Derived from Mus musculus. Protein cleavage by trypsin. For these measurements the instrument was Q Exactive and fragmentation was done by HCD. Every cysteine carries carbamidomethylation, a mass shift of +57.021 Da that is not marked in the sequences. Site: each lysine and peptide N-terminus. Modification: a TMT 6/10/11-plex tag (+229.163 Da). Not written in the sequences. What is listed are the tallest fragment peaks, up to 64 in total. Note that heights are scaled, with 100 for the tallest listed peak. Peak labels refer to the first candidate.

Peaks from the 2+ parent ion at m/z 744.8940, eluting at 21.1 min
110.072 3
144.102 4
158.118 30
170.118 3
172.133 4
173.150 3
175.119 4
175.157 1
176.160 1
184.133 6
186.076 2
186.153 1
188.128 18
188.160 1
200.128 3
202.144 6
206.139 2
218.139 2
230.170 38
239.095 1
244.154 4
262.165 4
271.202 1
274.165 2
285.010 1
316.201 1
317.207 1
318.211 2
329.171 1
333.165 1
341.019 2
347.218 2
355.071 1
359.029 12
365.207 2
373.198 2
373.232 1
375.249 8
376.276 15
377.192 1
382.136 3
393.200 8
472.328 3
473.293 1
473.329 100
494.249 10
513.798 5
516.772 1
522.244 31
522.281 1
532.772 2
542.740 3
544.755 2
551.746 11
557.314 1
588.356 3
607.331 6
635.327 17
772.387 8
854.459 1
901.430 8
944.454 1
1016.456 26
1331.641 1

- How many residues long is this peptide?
  Number of residues: 8.

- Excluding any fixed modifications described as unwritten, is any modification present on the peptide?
  Yes, it is modified: dioxidation on M1.

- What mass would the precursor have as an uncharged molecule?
  First m/z − 1.00728, then × 2: 1487.773 Da.

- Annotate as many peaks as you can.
  376.276 y1 +K | 473.329 y2 +P | 588.356 y3 +D | 854.459 y5 +HE | 393.200 b1 +M(diox) | 522.244 b2 +E | 635.327 b3 +I | 772.387 b4 +H | 901.430 b5 +E | 1016.456 b6 +D | 365.207 a1 | 494.249 a2 | 607.331 a3 | 382.136 internal HED | 110.072 imm(H) | 230.170 cleaved tag

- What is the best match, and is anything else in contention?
  M(diox)EIHEDPK [high, 90%]

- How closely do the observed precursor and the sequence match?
  From the calculated m/z, 744.8921, an error of +2.6 ppm follows.

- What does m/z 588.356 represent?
  Ion: y3. m/z: 588.356. Corresponds to the last 3 residues (DPK), charge 1+.

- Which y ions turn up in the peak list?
  y1, y2, y3 and y5.

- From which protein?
  Myosin-binding protein C, fast-type (Mybpc2, Q5XKE0), residues 1081 to 1088.